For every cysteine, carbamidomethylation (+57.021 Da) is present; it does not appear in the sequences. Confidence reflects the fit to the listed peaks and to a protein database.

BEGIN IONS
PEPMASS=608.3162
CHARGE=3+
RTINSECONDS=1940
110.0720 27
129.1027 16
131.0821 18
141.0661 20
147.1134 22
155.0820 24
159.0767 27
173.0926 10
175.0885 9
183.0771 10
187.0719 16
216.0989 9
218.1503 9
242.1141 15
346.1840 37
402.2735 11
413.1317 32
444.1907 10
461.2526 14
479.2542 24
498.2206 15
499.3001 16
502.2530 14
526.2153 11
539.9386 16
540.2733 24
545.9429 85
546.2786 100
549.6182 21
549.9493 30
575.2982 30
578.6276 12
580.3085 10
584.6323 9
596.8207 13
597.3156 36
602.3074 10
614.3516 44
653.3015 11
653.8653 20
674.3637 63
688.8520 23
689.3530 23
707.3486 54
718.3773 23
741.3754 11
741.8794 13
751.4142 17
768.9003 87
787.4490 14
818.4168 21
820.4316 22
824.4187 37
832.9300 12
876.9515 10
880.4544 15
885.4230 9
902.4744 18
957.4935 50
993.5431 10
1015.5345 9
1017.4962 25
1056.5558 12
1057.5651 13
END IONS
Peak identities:
  346.18 y3+
  707.35 y6+
  820.43 y7+
  957.49 y8+
  479.25 y8++
  1056.56 y9+
  597.32 y10++
  718.38 y12++
  768.90 y13++
  832.93 y14++
  584.63 y15+++
  159.08 b2+
  502.25 b9++
  824.42 y14-NH3++
  141.07 b2-H2O+
  131.08 a2+
  602.31 parent-H2O+++
  110.07 H immonium
  1057.57 y9+ isotope
Candidate sequences:
1. ASQTELHVHIVFDGNR, 90%
Molecular formula: C79H123N25O25
Theoretical neutral mass: 1821.9122 Da
Precursor mass error: +8.0 ppm
Matched intensity: 36%
Taxon: Homo sapiens
Residues the ladder does not order: E5-L6, V11-D13, G14-R16

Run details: Biological source: Homo sapiens. Enzyme: trypsin. The fragmentation method was HCD.